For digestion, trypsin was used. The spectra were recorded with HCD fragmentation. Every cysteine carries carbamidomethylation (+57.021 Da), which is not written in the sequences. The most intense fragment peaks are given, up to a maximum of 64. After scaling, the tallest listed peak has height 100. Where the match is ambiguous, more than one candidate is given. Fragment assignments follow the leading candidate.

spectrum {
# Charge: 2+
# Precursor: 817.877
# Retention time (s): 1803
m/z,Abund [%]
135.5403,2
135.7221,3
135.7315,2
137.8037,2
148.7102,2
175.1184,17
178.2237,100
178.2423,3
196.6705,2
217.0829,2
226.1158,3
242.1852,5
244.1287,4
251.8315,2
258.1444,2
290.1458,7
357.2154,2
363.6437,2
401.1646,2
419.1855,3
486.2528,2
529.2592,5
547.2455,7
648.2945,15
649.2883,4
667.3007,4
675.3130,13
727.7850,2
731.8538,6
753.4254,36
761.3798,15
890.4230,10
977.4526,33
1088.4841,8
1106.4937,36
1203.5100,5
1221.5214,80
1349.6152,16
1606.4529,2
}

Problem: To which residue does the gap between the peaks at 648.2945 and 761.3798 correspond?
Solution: The gap amounts to 113.0853; the matching residue is leucine or isoleucine (L/I) at residue mass 113.0841.

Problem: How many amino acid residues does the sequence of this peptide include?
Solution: A total of 14 residues.

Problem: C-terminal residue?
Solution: R = arginine.

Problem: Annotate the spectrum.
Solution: 175.1184 y1 +R, 290.1458 y2 +D, 419.1855 y3 +E, 547.2455 y4 +Q, 648.2945 y5 +T, 761.3798 y6 +L, 890.4230 y7 +E, 977.4526 y8 +S, 1106.4937 y9 +E, 1221.5214 y10 +D, 1349.6152 y11 +K, 675.3130 y11²⁺, 731.8538 y12²⁺ +I, 529.2592 b5, 1088.4841 y9-H2O, 1203.5100 y10-H2O, 258.1444 a3, 217.0829 internal ES, 242.1852 internal IK, 244.1287 internal KD, 357.2154 internal DIK, 486.2528 internal IKDE

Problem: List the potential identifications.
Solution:
1) GDIKDESELTQEDR: 99%

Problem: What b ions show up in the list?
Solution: b5.